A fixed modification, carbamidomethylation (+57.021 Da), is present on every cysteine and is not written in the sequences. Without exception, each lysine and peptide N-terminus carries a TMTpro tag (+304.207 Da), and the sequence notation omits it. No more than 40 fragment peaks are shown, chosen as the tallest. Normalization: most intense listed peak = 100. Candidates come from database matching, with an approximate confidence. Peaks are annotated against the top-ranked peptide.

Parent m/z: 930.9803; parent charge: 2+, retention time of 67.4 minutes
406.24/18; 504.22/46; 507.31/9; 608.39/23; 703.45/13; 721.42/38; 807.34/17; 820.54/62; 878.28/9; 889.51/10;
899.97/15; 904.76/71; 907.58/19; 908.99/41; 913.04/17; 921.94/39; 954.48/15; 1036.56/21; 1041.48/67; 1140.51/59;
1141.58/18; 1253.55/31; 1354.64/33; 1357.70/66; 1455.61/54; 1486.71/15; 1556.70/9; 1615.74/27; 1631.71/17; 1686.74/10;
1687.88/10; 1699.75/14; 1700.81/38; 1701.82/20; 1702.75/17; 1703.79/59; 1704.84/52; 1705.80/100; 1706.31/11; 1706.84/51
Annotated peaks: y4 (504.22) | y7 +STD (807.34) | y8 +F (954.48) | y9 +S (1041.48) | y10 +V (1140.51) | y11 +I (1253.55) | y12 +T (1354.64) | y13 +T (1455.61) | b1 +T (406.24) | b2 +T (507.31) | b3 +T (608.39) | b4 +I (721.42) | b5 +V (820.54) | b6 +S (907.58) | b10 (1357.70) | b11 +E (1486.71) | b12 +E (1615.74) | b13 +A (1686.74) | b4-H2O (703.45) | b6-H2O (889.51) | b7-H2O (1036.56) | p-H2O(2+) (921.94) | b13 iso1 (1687.88)
Proposed peptide: TTTIVSFSTDEEAR
ID confidence: secure, 99%
Next best: nothing close
Mods: only the fixed ones
Molecular formula: C73[13C]7H130N18[15N]2O30
Calculated mass: 1859.9437 Da
Mass error: +1.2 ppm
Explained intensity: 56%
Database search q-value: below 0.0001
Protein match: ornithine aminotransferase (KY5_4935c, A0A291QES3)
Position in protein: 158-171
Taxon: Streptomyces formicae
Observed mass: 1859.946 Da
Stretches of unproven order: S8-D10

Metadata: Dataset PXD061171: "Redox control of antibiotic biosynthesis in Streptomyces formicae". organism=Streptomyces formicae. Sample conditions: material: whole-cell biomass; medium: SFM agar; time: 5 days growth. Peptides were generated by digestion with trypsin. Recorded with CID fragmentation (instrument: Orbitrap Eclipse). Fragment masses are of low resolution, good to about 0.5 m/z.